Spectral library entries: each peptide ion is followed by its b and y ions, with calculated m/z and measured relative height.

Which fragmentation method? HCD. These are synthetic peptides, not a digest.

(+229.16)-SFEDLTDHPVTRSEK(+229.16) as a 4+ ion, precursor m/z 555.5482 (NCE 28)
349.212   4 "y7³⁺"
376.276   3 "y1"
394.898   19 "y8³⁺"
425.253   1 "y5²⁺"
433.240   5 "y9³⁺"
464.271   2 "b2"
466.923   8 "y10³⁺"
474.787   3 "y6²⁺"
504.617   31 "y11³⁺"
523.314   100 "y7²⁺"
542.960   4 "y12³⁺"
587.783   13 "b8²⁺"
591.843   18 "y8²⁺"
592.350   11 "y3"
593.313   4 "b3"
615.306   1 "b14³⁺"
649.357   9 "y9²⁺"
699.881   6 "y10²⁺"
708.340   18 "b4"
821.424   3 "b5"
922.472   1 "b6"
1037.499   9 "b7"

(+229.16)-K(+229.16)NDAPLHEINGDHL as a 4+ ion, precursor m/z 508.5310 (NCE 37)
132.102   17 "y1"
269.161   16 "y2"
294.218   2 "b1²⁺"
351.239   3 "b2²⁺"
384.188   2 "y3"
408.753   66 "b3²⁺"
412.248   16 "b7³⁺"
441.209   4 "y4"
444.271   53 "b4²⁺"
455.263   23 "b8³⁺"
467.723   4 "y8²⁺"
492.798   44 "b5²⁺"
492.957   3 "b9³⁺"
530.972   3 "b10³⁺"
549.340   100 "b6²⁺"
549.979   3 "b11³⁺"
555.252   11 "y5"
587.428   1 "b1"
588.321   11 "b12³⁺"
617.869   8 "b7²⁺"
668.336   6 "y6"
682.390   5 "b8²⁺"
797.379   5 "y7"
816.498   2 "b3"
881.978   1 "b12²⁺"
887.535   2 "b4"
934.438   2 "y8"
1097.672   2 "b6"

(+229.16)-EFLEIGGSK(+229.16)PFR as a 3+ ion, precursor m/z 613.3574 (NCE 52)
175.119   44 "y1"
322.187   3 "y2"
359.213   100 "b1"
419.240   23 "y3"
489.290   1 "y7²⁺"
506.281   69 "b2"
545.832   2 "y8²⁺"
619.365   27 "b3"
748.408   22 "b4"
861.492   2 "b5"
918.513   2 "b6"
920.552   2 "y6"
975.535   1 "b7"
977.573   6 "y7"
1062.567   1 "b8"
1090.657   3 "y8"
1219.700   1 "y9"

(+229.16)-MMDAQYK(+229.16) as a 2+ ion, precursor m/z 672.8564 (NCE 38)
361.211   49 "b1"
376.276   52 "y1"
492.251   22 "b2"
539.339   38 "y2"
607.278   100 "b3"
667.398   16 "y3"
678.315   24 "b4"
738.435   65 "y4"
806.374   37 "b5"
853.462   17 "y5"
969.437   13 "b6"
984.502   24 "y6"

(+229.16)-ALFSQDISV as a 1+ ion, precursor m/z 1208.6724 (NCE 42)
205.118   1 "y2"
301.207   100 "b1"
414.291   53 "b2"
561.360   18 "b3"
648.392   7 "b4"
776.450   3 "b5"
891.477   11 "b6"

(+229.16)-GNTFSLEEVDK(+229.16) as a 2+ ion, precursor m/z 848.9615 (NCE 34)
287.192   2 "b1"
376.276   20 "y1"
401.235   2 "b2"
491.303   4 "y2"
502.282   3 "b3"
590.371   3 "y3"
649.351   4 "b4"
719.414   3 "y4"
736.383   4 "b5"
848.456   15 "y5"
849.467   100 "b6"
961.540   2 "y6"
978.509   3 "b7"
1048.572   3 "y7"
1107.552   3 "b8"
1195.641   2 "y8"
1206.620   2 "b9"
1321.647   7 "b10"

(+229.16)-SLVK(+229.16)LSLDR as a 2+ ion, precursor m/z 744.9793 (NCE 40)
175.119   100 "y1"
290.146   6 "y2"
317.202   28 "b1"
403.230   4 "y3"
430.286   28 "b2"
443.810   11 "b4²⁺"
480.806   2 "y6²⁺"
490.262   11 "y4"
500.352   7 "b5²⁺"
529.355   22 "b3"
543.868   15 "b6²⁺"
586.882   4 "y8²⁺"
600.410   6 "b7²⁺"
603.346   20 "y5"
657.924   44 "b8²⁺"
886.613   17 "b4"
960.604   9 "y6"
999.697   9 "b5"
1059.672   9 "y7"
1086.729   7 "b6"
1172.756   7 "y8"
1199.813   2 "b7"
1314.840   43 "b8"

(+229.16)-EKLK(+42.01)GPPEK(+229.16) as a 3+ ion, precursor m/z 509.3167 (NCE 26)
301.689   9 "y3²⁺"
350.216   100 "y4²⁺"
376.276   15 "y1"
378.726   27 "y5²⁺"
385.752   9 "b4²⁺"
414.263   15 "b5²⁺"
462.789   9 "b6²⁺"
463.779   11 "y6²⁺"
487.308   11 "b2"
505.318   8 "y2"
511.316   2 "b7²⁺"
520.321   2 "y7²⁺"
575.837   2 "b8²⁺"
584.369   1 "y8²⁺"
600.392   12 "b3"
602.371   52 "y3"
699.424   23 "y4"
756.445   34 "y5"
770.497   22 "b4"
827.519   26 "b5"

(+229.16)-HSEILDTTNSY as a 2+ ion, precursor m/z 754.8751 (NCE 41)
182.081   9 "y1"
269.113   6 "y2"
367.229   22 "b1"
405.240   2 "b5²⁺"
454.261   16 "b2"
462.753   6 "b6²⁺"
583.304   100 "b3"
696.388   49 "b4"
809.472   12 "b5"
924.499   20 "b6"
1025.547   1 "b7"

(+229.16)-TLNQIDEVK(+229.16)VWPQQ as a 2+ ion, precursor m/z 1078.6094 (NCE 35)
275.135   9 "y2"
331.218   39 "b1"
372.188   47 "y3"
444.302   28 "b2"
558.267   17 "y4"
558.345   27 "b3"
686.403   40 "b4"
750.445   100 "b9²⁺"
799.488   27 "b5"
799.980   80 "b10²⁺"
893.019   49 "b11²⁺"
914.514   36 "b6"
1005.575   8 "b13²⁺"
1014.593   16 "y6"
1043.557   31 "b7"
1142.625   22 "b8"
1499.883   8 "b9"

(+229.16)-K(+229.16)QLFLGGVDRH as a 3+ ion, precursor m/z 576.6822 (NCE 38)
156.077   100 "y1"
294.218   17 "b1²⁺"
312.178   15 "y2"
358.247   27 "b2²⁺"
414.789   28 "b3²⁺"
488.323   28 "b4²⁺"
544.865   12 "b5²⁺"
573.376   8 "b6²⁺"
587.428   7 "b1"
601.887   21 "b7²⁺"
640.316   8 "y6"
651.421   3 "b8²⁺"
708.934   20 "b9²⁺"
715.487   3 "b2"
753.400   5 "y7"
900.469   4 "y8"
975.639   2 "b4"
1013.553   1 "y9"
1202.766   2 "b7"

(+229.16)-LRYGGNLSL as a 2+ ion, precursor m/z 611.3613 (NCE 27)
132.102   6 "y1"
219.134   30 "y2"
332.218   2 "y3"
343.254   3 "b1"
360.224   1 "b4²⁺"
445.756   13 "b6²⁺"
446.261   5 "y4"
499.355   3 "b2"
502.298   45 "b7²⁺"
545.814   100 "b8²⁺"
723.367   1 "y7"
879.468   2 "y8"
890.505   5 "b6"
1003.589   9 "b7"
1090.621   2 "b8"